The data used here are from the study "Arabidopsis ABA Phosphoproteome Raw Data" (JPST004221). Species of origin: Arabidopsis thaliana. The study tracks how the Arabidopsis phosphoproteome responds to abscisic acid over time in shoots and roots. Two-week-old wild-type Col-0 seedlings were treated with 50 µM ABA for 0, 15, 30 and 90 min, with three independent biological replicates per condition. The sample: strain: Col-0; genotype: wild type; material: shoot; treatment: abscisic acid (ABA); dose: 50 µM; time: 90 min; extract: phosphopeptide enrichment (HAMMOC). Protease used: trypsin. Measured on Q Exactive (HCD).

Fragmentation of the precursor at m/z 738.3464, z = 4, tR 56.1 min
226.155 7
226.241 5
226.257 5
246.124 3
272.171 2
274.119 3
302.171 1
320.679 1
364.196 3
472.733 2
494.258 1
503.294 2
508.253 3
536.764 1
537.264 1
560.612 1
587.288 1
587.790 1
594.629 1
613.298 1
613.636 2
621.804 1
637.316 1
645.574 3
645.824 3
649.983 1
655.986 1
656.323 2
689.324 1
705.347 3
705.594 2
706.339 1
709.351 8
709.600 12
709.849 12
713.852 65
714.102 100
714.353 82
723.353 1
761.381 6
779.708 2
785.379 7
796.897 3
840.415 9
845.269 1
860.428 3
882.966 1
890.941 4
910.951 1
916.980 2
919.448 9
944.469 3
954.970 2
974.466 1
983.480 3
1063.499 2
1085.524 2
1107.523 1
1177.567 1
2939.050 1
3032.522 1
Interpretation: GS(ph)FPKPSGFGAGTSAPRPQSNDSHQLSR
Confidence in the match: 0.80
Other possibilities: GSFPKPS(ph)GFGAGTSAPRPQSNDSHQLSR, 0.05
Too few site-determining ions to place the modification firmly.
Measured neutral mass: 2949.356 Da
Peak identities (best match): 274.119 -> b3-H3PO4, 320.679 -> y5^2+, 364.196 -> y6^2+, 472.733 -> b10-H3PO4^2+, 503.294 -> y4, 508.253 -> b11-H3PO4^2+, 536.764 -> b12-H3PO4^2+, 537.264 -> b12-H3PO4^2+ isotope, 560.612 -> y15^3+, 587.288 -> b13-H3PO4^2+, 587.790 -> b13-H3PO4^2+ isotope, 613.298 -> y17^3+, 613.636 -> y17^3+ isotope, 645.574 -> y25^4+, 645.824 -> y25^4+ isotope, 655.986 -> y19^3+, 656.323 -> y19^3+ isotope, 713.852 -> precursor-H3PO4^4+, 714.102 -> precursor-H3PO4^4+ isotope, 714.353 -> precursor-H3PO4^4+ 2nd isotope, 761.381 -> y13^2+, 785.379 -> y23^3+, 796.897 -> y14^2+, 840.415 -> y15^2+, 860.428 -> y25^3+, 890.941 -> y16^2+, 919.448 -> y17^2+, 944.469 -> b10-H3PO4, 954.970 -> y18^2+, 974.466 -> y19-H2O^2+, 983.480 -> y19^2+, 1063.499 -> b22-H3PO4^2+, 1085.524 -> y21^2+, 1177.567 -> y23^2+